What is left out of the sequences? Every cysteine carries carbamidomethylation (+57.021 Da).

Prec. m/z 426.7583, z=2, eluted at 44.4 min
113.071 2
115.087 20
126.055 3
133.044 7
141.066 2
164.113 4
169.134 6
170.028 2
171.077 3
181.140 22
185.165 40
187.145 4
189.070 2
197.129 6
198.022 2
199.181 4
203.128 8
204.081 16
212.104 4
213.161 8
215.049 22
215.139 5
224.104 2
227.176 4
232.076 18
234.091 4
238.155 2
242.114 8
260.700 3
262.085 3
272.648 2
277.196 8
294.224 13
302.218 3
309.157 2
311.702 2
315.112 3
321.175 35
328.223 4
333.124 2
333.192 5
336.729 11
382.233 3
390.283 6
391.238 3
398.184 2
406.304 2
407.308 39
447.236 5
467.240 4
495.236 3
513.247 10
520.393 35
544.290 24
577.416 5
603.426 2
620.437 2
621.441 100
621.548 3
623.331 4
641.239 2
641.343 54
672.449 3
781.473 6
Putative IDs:
1. ACTILLR[+6.0201], 0.99
Precursor error: +3.1 ppm; Intensity explained: 51%; Bond coverage: 6 of 6; Protein: T-complex protein 1 subunit gamma (CCT3, P49368); Taxon: Homo sapiens; Neutral mass: 851.502 Da; Order not fixed by the main ion series: none
Marked peaks:
133.044	C(cam) immonium
164.113	y1-NH3
181.140	y1
187.145	internal-TI-CO
197.129	internal-TI-H2O
199.181	internal-IL-CO
204.081	a2
215.139	internal-TI
227.176	internal-IL
232.076	b2
234.091	internal-CT-CO
260.700	y4(2+)
262.085	internal-CT
277.196	y2-NH3
294.224	y2
302.218	y5-H2O(2+)
315.112	b3-H2O
328.223	internal-TIL
333.124	b3
382.233	y6-H2O(2+)
390.283	y3-NH3
391.238	y6(2+)
407.308	y3
520.393	y4
603.426	y5-H2O
621.441	y5
781.473	y6

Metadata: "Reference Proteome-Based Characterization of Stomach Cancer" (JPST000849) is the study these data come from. The sample material stems from Homo sapiens. Sample conditions: strain: SNU-5; material: cells; health: stomach cancer; fraction: fraction 7. Cleaved with trypsin. These are HCD spectra acquired on Q Exactive.